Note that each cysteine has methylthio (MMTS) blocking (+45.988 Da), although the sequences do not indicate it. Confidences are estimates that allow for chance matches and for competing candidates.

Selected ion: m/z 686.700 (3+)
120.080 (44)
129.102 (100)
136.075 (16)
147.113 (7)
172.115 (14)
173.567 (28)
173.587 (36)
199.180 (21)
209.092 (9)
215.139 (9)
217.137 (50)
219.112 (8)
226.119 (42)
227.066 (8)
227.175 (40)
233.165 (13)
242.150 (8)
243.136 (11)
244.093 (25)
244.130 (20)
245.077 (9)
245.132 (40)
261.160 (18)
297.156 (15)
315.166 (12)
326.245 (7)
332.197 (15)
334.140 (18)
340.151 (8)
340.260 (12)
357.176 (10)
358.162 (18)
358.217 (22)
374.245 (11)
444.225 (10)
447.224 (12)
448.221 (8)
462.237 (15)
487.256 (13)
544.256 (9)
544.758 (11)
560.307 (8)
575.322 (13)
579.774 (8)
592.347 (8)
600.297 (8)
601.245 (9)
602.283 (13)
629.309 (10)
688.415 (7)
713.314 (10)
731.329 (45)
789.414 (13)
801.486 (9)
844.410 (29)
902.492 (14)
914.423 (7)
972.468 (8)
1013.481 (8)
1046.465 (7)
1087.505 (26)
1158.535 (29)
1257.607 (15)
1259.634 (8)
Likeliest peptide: not identified

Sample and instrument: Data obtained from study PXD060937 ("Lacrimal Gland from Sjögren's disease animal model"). Origin (species): Mus musculus. Conditions of this sample: material: lacrimal gland; strain: NOR/LtJ (NOD-derived); health: Sjögren's disease model (dry eye); time: 38 weeks of age; extract: urea lysate, S-Trap tryptic digest. The digest was prepared with trypsin. Data were collected with HCD fragmentation on Orbitrap Fusion ETD.